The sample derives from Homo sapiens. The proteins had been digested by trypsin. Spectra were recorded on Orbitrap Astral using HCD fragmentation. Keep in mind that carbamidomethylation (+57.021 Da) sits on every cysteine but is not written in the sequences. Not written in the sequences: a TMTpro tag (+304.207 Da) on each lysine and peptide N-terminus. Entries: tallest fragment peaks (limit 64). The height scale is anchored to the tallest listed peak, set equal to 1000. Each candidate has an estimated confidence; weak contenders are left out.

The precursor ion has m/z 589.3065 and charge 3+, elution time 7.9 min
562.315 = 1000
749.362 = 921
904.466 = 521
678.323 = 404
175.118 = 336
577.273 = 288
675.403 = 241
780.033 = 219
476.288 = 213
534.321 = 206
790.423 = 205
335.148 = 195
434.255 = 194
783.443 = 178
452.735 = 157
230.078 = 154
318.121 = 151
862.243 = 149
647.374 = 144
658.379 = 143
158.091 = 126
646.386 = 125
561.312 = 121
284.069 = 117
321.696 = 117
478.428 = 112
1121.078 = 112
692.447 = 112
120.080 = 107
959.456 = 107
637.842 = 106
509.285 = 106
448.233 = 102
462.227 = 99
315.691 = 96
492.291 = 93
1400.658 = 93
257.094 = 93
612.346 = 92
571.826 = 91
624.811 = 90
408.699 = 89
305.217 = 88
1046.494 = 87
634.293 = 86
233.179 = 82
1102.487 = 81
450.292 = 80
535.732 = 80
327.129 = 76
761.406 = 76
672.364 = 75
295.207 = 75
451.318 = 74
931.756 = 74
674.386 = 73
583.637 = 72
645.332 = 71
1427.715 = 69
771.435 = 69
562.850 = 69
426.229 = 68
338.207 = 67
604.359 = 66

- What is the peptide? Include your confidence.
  {"EQIDNLATELCR": "confident, 99%"}

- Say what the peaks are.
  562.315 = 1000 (b2)
749.362 = 921 (y6)
904.466 = 521 (b5)
678.323 = 404 (y5)
175.118 = 336 (y1)
577.273 = 288 (y4)
675.403 = 241 (b3)
780.033 = 219 (none)
476.288 = 213 (none)
534.321 = 206 (a2)
790.423 = 205 (b4)
335.148 = 195 (y2)
434.255 = 194 (b1)
783.443 = 178 (none)
452.735 = 157 (none)
230.078 = 154 (DN internal)
318.121 = 151 (y2-NH3)
862.243 = 149 (none)
647.374 = 144 (none)
658.379 = 143 (none)
158.091 = 126 (y1-NH3)
646.386 = 125 (none)
561.312 = 121 (none)
284.069 = 117 (none)
321.696 = 117 (none)
478.428 = 112 (none)
1121.078 = 112 (none)
692.447 = 112 (none)
120.080 = 107 (none)
959.456 = 107 (y8-NH3)
637.842 = 106 (none)
509.285 = 106 (none)
448.233 = 102 (y3)
462.227 = 99 (none)
315.691 = 96 (none)
492.291 = 93 (none)
1400.658 = 93 (none)
257.094 = 93 (none)
612.346 = 92 (none)
571.826 = 91 (none)
624.811 = 90 (none)
408.699 = 89 (none)
305.217 = 88 (none)
1046.494 = 87 (none)
634.293 = 86 (none)
233.179 = 82 (none)
1102.487 = 81 (none)
450.292 = 80 (none)
535.732 = 80 (none)
327.129 = 76 (none)
761.406 = 76 (none)
672.364 = 75 (none)
295.207 = 75 (none)
451.318 = 74 (none)
931.756 = 74 (none)
674.386 = 73 (none)
583.637 = 72 (none)
645.332 = 71 (none)
1427.715 = 69 (none)
771.435 = 69 (none)
562.850 = 69 (none)
426.229 = 68 (none)
338.207 = 67 (none)
604.359 = 66 (none)

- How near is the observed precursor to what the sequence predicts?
  Referenced to the computed m/z of 589.3073, the error is -1.4 ppm.

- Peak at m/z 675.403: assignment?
  The ion b3 gives the peak at m/z 675.403; it corresponds to the first 3 residues (EQI), charge 1+.

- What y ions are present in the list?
  y1, y2, y3, y4, y5 and y6.

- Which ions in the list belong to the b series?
  b1, b2, b3, b4 and b5.